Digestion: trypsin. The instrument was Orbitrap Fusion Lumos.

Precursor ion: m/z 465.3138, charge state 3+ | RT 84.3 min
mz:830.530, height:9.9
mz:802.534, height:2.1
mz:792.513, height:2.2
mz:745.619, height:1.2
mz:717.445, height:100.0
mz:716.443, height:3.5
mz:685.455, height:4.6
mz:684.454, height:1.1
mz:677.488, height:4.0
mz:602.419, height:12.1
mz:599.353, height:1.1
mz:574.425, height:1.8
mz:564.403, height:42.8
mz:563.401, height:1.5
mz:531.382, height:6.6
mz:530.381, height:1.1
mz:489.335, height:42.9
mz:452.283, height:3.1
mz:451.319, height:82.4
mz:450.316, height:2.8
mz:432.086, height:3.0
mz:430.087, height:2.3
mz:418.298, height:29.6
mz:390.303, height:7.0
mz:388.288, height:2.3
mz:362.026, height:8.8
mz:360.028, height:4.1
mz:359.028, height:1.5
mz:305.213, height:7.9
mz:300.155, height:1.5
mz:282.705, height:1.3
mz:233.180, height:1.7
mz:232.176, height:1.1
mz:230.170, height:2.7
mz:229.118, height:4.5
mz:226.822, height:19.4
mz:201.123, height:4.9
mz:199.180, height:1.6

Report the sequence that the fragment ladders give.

With a charge of 3+, the precursor at m/z 465.3138 amounts to 1392.920 Da as a neutral molecule.

With water plus a proton (19.018) as the starting point, the y ladder from the C-terminus reads:
y1 451.319: +432.301 = K(+304.21)
y2 564.403: +113.084 = L/I
y3 677.488: +113.085 = L/I
y4 792.513: +115.025 = D
Remainder from the last y ion to MH+: 601.41 = an unassigned stretch

From a start of one proton (1.007), the b ions read from the N-terminal end:
b1 418.298: +417.291 = L/I with the terminal +304.21
b2 489.335: +71.037 = A
b3 602.419: +113.084 = L/I
b4 717.445: +115.026 = D
b5 830.530: +113.085 = L/I
The whole peptide (MH+ - H2O) lies 545.39 above the last b ion, matching a gap consistent with K(+304.21) + L/I

Peptide match [TMTpro]-IAIDILK[TMTpro]; calc. mass 1392.920 Da. Caveat: nothing in these steps tells L from I.

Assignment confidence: very high, 98%
Explained peaks:
ID-CO internal: 201.123
ID internal: 229.118
y2 2+: 282.705
AID internal: 300.155
tag ion: 305.213
a1: 390.303
b1: 418.298
y1: 451.319
b2: 489.335
y2: 564.403
a3: 574.425
b3: 602.419
y3: 677.488
b4: 717.445
y4: 792.513
a5: 802.534
b5: 830.530